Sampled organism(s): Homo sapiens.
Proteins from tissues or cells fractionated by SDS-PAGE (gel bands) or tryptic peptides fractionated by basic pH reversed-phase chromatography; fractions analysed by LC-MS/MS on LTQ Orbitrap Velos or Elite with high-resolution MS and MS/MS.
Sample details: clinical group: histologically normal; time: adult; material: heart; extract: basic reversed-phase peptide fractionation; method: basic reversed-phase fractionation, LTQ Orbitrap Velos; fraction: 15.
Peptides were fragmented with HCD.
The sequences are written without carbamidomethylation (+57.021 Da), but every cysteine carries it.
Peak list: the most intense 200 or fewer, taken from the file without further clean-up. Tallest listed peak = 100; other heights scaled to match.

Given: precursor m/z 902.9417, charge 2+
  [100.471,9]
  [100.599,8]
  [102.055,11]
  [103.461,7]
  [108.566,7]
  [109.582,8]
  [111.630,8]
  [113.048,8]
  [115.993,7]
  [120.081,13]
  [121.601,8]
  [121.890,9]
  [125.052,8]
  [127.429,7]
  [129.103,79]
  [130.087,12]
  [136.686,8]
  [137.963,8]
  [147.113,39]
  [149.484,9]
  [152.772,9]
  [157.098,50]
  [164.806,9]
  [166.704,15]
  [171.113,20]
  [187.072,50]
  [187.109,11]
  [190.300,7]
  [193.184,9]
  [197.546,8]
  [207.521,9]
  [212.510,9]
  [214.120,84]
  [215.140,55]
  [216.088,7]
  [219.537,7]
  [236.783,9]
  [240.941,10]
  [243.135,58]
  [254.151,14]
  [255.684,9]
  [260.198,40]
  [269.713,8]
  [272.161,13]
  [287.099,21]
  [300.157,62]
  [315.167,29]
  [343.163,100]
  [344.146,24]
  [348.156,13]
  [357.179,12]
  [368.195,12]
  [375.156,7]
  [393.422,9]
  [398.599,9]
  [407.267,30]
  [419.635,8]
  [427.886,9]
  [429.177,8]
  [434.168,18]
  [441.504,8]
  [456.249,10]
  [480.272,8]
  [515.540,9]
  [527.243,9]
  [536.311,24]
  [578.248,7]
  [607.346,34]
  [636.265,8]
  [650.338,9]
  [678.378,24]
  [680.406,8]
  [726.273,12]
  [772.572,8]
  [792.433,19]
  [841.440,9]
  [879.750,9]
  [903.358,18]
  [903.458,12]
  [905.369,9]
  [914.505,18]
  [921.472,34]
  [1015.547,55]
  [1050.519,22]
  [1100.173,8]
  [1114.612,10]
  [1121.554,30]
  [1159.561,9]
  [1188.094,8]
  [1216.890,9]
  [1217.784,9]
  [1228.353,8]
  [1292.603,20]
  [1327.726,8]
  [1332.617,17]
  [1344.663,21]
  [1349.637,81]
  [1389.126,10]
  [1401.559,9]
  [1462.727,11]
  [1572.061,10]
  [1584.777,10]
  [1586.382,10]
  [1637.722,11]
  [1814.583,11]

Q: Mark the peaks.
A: 343.163 b3; 214.120 b2; 1349.637 y13; 129.103 a1; 300.157 int GEI; 243.135 int EI; 215.140 int EI-CO; 157.098 b1; 187.072 int GE; 260.198 y2; 147.113 y1; 607.346 y5; 921.472 y8; 1121.554 y10; 407.267 y3; 315.167 a3; 536.311 y4; 1050.519 y9; 171.113 int IG; 792.433 y7; 1332.617 y13-NH3; 348.156 int AEF; 120.081 Imm-F; 130.087 y1-NH3; 357.179 int GEIG; 102.055 Imm-E; 1462.727 y14; 456.249 b4

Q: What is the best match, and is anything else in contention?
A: [+43.0058]-IGEIGGNAEENAAEFLK
Confidence in the match: 0.99
Competing matches: none in contention

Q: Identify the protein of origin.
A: Succinate--CoA ligase [ADP/GDP-forming] subunit alpha, mitochondrial (SUCLG1, P53597), residues 255 to 271.

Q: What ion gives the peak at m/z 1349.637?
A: Peak at m/z 1349.637, assigned y13: the last 13 residues (GGNAEENAAEFLK), charge 1+.

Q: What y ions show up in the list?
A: y1, y2, y3, y4, y5, y7, y8, y9, y10, y13 and y14.